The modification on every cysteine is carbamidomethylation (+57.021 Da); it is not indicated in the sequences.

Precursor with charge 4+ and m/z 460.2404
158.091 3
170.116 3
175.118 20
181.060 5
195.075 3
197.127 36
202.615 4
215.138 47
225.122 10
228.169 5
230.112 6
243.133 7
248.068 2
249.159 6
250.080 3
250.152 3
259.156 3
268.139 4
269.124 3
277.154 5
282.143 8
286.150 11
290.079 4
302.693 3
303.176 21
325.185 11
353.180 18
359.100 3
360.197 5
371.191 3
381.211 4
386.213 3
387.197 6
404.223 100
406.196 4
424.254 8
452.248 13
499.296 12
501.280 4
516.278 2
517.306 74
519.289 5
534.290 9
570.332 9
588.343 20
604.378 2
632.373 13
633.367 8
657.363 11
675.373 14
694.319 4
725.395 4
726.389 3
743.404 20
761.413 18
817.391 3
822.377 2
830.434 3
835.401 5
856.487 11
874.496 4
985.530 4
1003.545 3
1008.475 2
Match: EIGAVKYLECSALTQR
Confidence in the match: 99%
Formula: C79H132N22O26S
Theoretical neutral mass: 1836.9404 Da
Intensity explained: 79%
Bonds covered: 11 of 15
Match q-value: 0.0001
Protein: Ras-related C3 botulinum toxin substrate 1 (Rac1, P63001)
Precursor neutral mass: 1836.932 Da
Explained peaks: 404.223 -> y3 | 517.306 -> y4 | 215.138 -> a2 | 303.176 -> y2 | 743.404 -> b7-H2O | 588.343 -> y5 | 175.118 -> y1 | 353.180 -> b4-H2O | 761.413 -> b7 | 675.373 -> y6 | 452.248 -> b5-H2O | 499.296 -> y4-H2O | 856.487 -> b8-H2O | 657.363 -> y6-H2O | 286.150 -> y2-NH3 | 225.122 -> b2-H2O | 534.290 -> int. KYLE | 570.332 -> y5-H2O | 282.143 -> b3-H2O | 243.133 -> b2 | 387.197 -> y3-NH3 | 230.112 -> int. TQ | 249.159 -> int. YL-CO | 835.401 -> y7 | 277.154 -> int. YL | 228.169 -> int. VK | 290.079 -> int. EC | 381.211 -> b7(2+) | 985.530 -> b9-H2O | 202.615 -> y3(2+) | 406.196 -> int. YLE | 874.496 -> b8 | 386.213 -> y3-H2O | 259.156 -> y4(2+) | 817.391 -> y7-H2O | 250.152 -> y4-H2O(2+) | 371.191 -> b4 | 1003.545 -> b9 | 158.091 -> y1-NH3 | 248.068 -> int. CS

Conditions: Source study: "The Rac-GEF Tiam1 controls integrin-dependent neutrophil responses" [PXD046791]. This one is from Mus musculus. The study asks how the Rac-GEF Tiam1 controls neutrophil adhesion, migration and effector responses. Proteins binding nucleotide-free GST-Rac1-G15A were pulled down from fMLP-stimulated wild type and Tiam1 knockout mouse neutrophils and identified by mass spectrometry. Sample conditions: material: neutrophils; treatment: fMLP; bait GST-Rac1-G15A; extract: GST-Rac1-G15A pull-down, high-pH reversed-phase fractions. The sample was digested using trypsin. MS instrument: Orbitrap Fusion Lumos | fragmentation: HCD.